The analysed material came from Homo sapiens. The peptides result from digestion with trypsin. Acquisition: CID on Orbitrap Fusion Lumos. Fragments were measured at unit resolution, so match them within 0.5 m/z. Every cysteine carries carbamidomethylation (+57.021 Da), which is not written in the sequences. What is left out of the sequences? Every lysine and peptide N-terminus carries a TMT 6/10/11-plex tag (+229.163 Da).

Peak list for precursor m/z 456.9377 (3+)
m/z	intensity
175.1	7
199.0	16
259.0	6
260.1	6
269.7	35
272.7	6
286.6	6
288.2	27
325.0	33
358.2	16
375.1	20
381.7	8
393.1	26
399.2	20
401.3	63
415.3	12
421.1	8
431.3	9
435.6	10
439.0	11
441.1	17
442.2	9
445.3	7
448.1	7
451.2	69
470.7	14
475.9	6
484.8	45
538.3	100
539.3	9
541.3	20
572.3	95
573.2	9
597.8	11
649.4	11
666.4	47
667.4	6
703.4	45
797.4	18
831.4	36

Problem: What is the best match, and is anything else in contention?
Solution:
1. QTLMQHILR, probability 99%

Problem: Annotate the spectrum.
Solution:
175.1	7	y1+
199.0	16	none
259.0	6	none
260.1	6	none
269.7	35	y4++
272.7	6	none
286.6	6	b3++
288.2	27	y2+
325.0	33	none
358.2	16	b1+
375.1	20	none
381.7	8	none
393.1	26	none
399.2	20	y6++
401.3	63	y3+
415.3	12	none
421.1	8	none
431.3	9	a2+
435.6	10	none
439.0	11	none
441.1	17	none
442.2	9	none
445.3	7	none
448.1	7	none
451.2	69	parent-H2O+++
470.7	14	none
475.9	6	b6-H2O++
484.8	45	b6++
538.3	100	y4+
539.3	9	y4+ isotope
541.3	20	b7++
572.3	95	b3+
573.2	9	b3+ isotope
597.8	11	b8++
649.4	11	y5-NH3+
666.4	47	y5+
667.4	6	y5+ isotope
703.4	45	b4+
797.4	18	y6+
831.4	36	b5+